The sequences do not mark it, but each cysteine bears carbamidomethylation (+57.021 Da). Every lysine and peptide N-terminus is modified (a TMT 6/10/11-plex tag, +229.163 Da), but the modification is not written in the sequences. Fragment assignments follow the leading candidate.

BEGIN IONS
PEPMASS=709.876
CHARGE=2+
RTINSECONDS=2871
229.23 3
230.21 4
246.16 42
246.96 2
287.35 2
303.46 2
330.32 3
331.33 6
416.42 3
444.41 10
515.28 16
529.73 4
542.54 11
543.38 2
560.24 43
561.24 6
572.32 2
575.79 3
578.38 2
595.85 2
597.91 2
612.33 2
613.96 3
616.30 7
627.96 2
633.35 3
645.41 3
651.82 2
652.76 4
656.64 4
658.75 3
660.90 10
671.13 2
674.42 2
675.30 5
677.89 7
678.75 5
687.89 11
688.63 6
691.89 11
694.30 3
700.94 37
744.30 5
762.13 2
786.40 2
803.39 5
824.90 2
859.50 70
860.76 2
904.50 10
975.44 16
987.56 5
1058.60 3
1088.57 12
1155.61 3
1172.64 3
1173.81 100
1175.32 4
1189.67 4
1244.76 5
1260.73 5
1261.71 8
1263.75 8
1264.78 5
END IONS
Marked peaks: 1173.81 is b9, 859.50 is b6, 560.24 is y5, 246.16 is y2, 700.94 is p-H2O^2, 975.44 is y9, 515.28 is b3, 1088.57 is y10, 444.41 is b2, 904.50 is y8, 616.30 is b4, 331.33 is b1, 561.24 is y5 M+1, 987.56 is b7, 1244.76 is b10, 744.30 is b5, 675.30 is y6, 803.39 is y7, 1155.61 is b9-H2O, 229.23 is y2-NH3, 1058.60 is b8, 416.42 is a2
Top hit: TLATQDQADAR (99%)
Modifications: only the fixed ones
Bond coverage: 10 of 10
Source protein: C2 domain-containing protein (PAPYR_2317, A0ABQ8UT69)
Residues: 924-934
Taxon: Paratrimastix pyriformis
Observed mass: 1417.737 Da
Residues whose order the peaks leave open: none

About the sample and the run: The material is from Paratrimastix pyriformis. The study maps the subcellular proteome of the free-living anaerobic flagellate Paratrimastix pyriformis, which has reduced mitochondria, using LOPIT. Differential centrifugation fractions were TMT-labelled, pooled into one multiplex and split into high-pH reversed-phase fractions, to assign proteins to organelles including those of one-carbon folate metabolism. Experimental condition: material: cells; tmt channels: differential centrifugation subcellular fractions (LOPIT). The protease used was trypsin. Run on Orbitrap Fusion, fragmented with CID. Fragment m/z values are accurate only to about 0.5.